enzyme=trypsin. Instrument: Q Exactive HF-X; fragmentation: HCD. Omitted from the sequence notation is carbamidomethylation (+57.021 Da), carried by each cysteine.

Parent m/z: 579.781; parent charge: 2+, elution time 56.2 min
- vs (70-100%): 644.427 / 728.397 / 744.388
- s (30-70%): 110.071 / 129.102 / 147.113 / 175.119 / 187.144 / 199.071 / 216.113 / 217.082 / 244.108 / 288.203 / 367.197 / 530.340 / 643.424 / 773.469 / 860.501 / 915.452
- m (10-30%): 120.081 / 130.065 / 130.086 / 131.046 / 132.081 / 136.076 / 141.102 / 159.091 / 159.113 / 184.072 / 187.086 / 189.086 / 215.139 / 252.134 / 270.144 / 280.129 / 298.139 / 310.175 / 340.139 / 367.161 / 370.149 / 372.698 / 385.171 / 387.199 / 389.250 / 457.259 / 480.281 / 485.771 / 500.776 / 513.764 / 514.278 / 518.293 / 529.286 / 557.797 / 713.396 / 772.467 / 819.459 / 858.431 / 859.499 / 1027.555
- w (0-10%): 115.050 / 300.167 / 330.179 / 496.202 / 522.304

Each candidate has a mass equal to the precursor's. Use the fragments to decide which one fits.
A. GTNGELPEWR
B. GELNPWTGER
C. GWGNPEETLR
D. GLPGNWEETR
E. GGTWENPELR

C fits best. Series b and y, matched ions: 1 for A, 1 for B, 9 for C, 1 for D and 3 for E.

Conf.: firm
Annotated peaks:
- 159.09: imm. W
- 175.12: y(1)
- 216.11: a(2)
- 244.11: b(2)
- 288.20: y(2)
- 372.70: y(6) 2+
- 389.25: y(3)
- 518.29: y(4)
- 744.39: y(6)
- 858.43: y(7)
- 915.45: y(8)